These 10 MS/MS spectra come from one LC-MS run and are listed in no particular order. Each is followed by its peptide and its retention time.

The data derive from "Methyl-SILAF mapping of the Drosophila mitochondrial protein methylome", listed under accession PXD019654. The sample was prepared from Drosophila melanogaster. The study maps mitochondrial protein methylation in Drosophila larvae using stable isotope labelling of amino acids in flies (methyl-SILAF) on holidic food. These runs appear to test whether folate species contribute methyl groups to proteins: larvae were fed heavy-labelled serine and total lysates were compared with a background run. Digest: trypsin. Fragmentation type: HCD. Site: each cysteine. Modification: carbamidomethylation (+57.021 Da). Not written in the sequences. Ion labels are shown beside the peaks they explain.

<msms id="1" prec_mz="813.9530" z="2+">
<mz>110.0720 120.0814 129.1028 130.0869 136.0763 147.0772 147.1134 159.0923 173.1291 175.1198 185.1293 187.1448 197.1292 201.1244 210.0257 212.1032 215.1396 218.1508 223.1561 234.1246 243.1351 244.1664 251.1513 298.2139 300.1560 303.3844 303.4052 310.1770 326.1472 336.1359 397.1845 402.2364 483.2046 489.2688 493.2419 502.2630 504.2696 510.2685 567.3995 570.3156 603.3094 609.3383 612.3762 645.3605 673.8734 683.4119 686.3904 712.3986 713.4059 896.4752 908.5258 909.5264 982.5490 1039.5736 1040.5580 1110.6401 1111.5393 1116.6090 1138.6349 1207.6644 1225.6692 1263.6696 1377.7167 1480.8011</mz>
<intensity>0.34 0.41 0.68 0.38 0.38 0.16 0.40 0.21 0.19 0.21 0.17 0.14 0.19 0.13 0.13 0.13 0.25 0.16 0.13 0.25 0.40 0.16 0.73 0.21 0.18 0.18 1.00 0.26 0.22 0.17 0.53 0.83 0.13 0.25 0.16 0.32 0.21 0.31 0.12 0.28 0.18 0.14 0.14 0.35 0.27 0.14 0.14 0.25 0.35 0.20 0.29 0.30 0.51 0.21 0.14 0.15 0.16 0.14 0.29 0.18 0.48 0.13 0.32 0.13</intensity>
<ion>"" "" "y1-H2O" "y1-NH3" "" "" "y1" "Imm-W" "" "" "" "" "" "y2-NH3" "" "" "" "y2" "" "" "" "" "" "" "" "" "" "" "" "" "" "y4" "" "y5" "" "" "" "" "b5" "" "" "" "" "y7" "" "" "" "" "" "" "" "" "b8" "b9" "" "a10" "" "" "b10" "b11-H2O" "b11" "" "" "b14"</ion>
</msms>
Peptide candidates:
* RVVIVNWDGVSPSAK	0.99
RT (min): 94.1

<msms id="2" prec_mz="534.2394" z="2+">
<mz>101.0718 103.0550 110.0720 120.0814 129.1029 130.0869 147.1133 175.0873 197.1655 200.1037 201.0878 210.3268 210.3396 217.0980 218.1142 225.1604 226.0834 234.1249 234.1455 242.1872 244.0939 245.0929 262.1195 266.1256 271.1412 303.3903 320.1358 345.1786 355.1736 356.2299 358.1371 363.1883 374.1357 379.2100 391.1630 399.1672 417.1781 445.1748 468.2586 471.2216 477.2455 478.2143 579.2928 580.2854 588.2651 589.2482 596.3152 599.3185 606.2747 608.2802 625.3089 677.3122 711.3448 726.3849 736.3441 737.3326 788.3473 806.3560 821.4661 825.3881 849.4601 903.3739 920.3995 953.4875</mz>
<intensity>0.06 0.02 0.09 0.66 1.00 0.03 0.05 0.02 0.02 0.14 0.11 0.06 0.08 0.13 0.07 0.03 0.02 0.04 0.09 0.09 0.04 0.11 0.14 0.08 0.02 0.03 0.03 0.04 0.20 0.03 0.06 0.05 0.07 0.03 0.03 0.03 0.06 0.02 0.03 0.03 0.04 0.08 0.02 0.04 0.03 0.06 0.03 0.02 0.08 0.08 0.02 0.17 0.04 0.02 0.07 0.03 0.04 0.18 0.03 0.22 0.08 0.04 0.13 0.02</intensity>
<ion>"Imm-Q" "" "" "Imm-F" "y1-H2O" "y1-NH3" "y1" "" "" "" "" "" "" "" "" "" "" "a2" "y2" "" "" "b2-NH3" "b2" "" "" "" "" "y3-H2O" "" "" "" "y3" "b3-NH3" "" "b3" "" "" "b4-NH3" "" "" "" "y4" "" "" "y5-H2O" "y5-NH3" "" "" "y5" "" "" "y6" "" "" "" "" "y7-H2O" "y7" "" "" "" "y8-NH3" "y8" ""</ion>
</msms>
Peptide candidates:
* FNEAQDESK	0.99
RT (min): 40.9

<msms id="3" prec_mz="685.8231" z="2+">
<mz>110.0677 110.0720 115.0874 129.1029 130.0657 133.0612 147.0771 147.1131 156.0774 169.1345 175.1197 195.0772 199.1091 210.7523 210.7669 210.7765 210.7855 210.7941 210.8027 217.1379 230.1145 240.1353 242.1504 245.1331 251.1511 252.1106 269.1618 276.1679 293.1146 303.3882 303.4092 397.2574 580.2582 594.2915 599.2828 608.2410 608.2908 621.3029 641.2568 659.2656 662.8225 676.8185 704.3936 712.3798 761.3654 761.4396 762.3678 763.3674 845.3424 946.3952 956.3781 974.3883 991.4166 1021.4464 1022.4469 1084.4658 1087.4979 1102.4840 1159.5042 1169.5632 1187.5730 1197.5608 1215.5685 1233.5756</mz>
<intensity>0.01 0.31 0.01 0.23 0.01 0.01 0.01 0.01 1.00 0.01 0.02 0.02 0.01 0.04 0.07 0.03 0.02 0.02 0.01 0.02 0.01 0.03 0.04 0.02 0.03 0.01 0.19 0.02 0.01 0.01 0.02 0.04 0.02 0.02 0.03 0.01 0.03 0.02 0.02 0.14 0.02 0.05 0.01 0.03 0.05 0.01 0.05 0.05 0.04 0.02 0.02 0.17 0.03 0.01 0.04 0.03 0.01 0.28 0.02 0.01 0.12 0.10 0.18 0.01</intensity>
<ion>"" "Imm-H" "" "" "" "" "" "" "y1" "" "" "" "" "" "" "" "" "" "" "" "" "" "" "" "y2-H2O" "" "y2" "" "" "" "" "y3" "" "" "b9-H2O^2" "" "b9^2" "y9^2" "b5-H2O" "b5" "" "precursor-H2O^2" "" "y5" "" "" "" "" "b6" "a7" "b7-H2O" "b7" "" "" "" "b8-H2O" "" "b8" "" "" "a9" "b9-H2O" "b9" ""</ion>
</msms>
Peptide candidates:
* EEREDWEKIH	0.99
RT (min): 61.4

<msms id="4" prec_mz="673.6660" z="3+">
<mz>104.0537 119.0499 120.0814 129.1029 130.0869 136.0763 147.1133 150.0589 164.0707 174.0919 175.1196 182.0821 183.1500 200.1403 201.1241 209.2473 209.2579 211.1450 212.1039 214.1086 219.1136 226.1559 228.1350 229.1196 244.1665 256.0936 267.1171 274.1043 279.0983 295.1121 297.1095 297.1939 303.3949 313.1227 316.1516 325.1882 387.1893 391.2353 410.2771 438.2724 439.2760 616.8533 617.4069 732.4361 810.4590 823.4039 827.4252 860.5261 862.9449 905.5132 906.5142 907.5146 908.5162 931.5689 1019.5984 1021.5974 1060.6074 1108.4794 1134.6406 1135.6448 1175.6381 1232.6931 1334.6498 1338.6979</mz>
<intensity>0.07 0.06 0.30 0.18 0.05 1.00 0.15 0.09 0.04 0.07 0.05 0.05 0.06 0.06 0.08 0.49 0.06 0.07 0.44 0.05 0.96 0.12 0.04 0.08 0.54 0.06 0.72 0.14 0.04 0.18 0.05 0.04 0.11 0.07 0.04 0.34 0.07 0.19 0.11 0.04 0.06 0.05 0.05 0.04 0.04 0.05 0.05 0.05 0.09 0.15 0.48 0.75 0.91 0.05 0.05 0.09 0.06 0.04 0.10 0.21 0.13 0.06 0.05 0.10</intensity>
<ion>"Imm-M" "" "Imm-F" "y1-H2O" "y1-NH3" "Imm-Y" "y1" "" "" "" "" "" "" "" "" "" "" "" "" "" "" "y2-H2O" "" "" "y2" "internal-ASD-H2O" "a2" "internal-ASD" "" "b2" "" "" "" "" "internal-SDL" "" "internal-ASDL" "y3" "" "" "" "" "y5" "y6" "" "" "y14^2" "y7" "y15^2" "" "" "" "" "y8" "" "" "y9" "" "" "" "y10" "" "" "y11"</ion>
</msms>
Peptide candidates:
* YMASDLYDEAKDLIFPK	0.99
RT (min): 139.2

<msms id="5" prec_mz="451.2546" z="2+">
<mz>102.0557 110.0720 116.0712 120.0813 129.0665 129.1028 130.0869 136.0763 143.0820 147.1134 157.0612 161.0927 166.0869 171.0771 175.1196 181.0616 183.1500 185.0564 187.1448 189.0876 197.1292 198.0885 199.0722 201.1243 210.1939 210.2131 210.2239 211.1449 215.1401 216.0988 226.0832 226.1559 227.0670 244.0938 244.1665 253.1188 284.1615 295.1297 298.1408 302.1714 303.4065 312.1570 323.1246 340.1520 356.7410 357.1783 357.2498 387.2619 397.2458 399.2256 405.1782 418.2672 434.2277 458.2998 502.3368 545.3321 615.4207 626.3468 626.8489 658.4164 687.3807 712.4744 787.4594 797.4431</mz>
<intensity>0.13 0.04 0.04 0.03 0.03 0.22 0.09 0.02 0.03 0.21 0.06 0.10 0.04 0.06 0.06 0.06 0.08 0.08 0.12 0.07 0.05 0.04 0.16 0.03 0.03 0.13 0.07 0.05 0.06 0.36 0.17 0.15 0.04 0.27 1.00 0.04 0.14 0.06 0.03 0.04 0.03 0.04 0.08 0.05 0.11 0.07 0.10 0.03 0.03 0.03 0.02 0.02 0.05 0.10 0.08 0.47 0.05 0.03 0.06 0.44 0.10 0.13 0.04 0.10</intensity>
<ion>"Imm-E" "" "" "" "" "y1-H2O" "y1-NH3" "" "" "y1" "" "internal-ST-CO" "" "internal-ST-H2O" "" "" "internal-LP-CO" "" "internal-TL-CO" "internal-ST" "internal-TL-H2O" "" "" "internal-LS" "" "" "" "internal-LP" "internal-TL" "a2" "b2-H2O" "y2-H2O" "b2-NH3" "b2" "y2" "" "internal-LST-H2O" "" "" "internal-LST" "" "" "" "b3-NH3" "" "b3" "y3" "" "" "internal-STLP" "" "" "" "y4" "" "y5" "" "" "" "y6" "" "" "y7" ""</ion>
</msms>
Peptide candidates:
* NELSTLPK	0.99
RT (min): 67.6

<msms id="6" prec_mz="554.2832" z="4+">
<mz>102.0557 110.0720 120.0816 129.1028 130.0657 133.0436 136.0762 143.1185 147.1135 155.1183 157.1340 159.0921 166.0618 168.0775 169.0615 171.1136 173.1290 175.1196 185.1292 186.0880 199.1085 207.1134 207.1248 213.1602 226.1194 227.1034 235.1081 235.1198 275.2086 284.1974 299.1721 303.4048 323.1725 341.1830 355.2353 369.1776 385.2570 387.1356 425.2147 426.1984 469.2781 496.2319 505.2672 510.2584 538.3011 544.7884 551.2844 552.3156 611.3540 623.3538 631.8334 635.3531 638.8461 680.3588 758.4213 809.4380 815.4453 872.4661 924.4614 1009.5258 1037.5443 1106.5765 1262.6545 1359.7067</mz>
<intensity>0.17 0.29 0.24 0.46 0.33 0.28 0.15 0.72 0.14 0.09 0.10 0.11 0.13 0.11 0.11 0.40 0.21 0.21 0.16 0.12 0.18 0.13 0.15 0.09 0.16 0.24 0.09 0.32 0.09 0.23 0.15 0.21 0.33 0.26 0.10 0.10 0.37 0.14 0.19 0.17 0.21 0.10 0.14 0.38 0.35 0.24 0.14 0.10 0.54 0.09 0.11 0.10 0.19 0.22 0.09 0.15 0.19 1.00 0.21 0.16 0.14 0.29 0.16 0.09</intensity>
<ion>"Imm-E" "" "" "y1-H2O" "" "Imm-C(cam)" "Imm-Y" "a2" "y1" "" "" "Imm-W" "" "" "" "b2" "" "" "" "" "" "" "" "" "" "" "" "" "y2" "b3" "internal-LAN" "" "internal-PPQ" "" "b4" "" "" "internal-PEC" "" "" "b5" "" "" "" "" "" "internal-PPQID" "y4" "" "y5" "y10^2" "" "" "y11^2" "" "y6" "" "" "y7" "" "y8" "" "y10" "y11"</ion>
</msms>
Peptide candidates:
* AVLANPECPPQIDWANYKK	0.99
RT (min): 101.8

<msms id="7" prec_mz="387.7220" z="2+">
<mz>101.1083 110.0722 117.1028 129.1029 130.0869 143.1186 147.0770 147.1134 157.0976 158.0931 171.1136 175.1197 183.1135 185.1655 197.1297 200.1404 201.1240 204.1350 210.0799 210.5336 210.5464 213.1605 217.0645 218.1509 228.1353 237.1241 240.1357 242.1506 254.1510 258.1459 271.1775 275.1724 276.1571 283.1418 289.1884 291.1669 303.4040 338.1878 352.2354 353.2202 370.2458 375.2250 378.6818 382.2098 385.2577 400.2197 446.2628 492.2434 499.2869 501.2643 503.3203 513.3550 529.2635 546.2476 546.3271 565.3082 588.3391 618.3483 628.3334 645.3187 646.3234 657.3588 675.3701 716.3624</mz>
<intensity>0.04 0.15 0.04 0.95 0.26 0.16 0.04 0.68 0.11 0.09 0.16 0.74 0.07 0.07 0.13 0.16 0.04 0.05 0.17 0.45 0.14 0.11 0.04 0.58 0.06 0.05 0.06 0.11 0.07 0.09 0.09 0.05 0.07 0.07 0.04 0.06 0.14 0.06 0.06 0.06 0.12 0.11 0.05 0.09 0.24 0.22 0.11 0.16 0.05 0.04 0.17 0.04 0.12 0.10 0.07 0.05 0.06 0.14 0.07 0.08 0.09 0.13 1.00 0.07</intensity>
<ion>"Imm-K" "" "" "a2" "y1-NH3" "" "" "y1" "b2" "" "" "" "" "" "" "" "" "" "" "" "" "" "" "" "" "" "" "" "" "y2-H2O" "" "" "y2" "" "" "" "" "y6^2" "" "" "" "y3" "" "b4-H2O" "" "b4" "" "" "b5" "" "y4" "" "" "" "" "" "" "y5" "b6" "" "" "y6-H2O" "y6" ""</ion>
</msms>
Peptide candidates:
* VGDKVEK	0.99
RT (min): 32.7

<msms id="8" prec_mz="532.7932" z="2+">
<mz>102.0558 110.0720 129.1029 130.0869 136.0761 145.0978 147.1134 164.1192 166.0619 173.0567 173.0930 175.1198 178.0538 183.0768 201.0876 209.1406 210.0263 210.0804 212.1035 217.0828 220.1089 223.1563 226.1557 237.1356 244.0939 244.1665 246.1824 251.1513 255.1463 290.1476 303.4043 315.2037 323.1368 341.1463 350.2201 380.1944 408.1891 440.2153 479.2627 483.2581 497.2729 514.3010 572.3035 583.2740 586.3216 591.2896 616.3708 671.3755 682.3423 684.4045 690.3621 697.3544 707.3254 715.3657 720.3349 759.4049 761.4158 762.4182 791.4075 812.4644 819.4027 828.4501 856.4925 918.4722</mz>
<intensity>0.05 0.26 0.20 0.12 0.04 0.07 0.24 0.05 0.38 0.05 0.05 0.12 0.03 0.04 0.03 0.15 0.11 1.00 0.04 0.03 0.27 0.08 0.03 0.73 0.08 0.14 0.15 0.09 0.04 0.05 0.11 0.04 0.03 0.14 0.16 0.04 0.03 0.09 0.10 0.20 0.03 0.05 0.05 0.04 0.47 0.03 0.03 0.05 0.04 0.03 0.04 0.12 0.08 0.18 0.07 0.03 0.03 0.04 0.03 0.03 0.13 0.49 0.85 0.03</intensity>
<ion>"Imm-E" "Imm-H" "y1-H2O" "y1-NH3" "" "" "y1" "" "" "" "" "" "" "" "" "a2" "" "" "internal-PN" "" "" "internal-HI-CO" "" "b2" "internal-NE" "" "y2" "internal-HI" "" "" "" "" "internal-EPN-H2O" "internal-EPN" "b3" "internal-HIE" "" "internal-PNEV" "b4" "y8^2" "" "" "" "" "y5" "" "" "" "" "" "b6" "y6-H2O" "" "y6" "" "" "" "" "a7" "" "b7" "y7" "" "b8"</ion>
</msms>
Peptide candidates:
* VHIEPNEVK	0.99
RT (min): 54.4

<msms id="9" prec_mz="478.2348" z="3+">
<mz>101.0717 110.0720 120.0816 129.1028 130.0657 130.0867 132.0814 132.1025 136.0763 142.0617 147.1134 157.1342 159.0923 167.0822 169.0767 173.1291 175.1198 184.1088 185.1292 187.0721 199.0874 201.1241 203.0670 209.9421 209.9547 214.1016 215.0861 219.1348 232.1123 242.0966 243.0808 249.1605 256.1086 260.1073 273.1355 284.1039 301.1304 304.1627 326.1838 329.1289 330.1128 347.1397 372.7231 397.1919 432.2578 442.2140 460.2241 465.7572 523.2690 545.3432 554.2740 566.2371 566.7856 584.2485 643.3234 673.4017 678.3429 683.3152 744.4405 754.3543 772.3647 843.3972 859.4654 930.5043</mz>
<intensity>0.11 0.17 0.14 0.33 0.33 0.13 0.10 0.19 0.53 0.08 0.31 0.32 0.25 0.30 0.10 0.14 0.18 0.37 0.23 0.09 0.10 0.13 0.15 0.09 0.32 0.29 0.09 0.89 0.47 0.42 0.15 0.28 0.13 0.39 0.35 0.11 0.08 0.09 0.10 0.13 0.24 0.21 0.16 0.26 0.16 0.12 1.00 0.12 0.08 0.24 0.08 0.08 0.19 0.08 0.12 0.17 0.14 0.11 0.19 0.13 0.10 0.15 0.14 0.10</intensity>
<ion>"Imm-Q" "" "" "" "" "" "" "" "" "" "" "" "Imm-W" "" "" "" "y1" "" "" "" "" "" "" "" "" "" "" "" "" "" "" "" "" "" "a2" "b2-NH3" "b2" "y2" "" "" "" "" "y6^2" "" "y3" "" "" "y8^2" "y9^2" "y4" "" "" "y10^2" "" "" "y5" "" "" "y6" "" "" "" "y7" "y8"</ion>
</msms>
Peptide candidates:
* NWSDADAQLKER	0.99
RT (min): 70.5

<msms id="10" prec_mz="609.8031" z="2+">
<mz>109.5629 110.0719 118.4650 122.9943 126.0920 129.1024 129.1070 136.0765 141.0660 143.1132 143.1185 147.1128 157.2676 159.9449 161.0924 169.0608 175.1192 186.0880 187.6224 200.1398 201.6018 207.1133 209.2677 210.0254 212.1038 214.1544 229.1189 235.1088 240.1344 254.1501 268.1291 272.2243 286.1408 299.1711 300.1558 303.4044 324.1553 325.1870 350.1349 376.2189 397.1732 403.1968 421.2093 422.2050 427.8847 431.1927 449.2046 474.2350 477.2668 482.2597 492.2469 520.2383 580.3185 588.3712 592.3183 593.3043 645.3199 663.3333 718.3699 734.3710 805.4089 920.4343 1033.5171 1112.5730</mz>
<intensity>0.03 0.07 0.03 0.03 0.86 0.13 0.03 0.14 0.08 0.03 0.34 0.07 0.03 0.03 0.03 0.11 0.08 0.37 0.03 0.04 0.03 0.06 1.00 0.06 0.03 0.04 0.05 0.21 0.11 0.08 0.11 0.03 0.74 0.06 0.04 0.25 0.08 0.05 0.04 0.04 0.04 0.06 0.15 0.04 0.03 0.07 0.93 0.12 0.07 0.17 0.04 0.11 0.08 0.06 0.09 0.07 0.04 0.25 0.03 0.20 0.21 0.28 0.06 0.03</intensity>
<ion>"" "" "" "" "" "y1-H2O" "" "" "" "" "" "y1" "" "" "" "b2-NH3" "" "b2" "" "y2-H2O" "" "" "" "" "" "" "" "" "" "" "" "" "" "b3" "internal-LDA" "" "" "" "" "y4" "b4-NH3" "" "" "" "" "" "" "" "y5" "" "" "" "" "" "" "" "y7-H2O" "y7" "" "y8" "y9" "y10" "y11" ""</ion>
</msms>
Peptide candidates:
* ANLDAAGETGTAK	0.99
RT (min): 50.2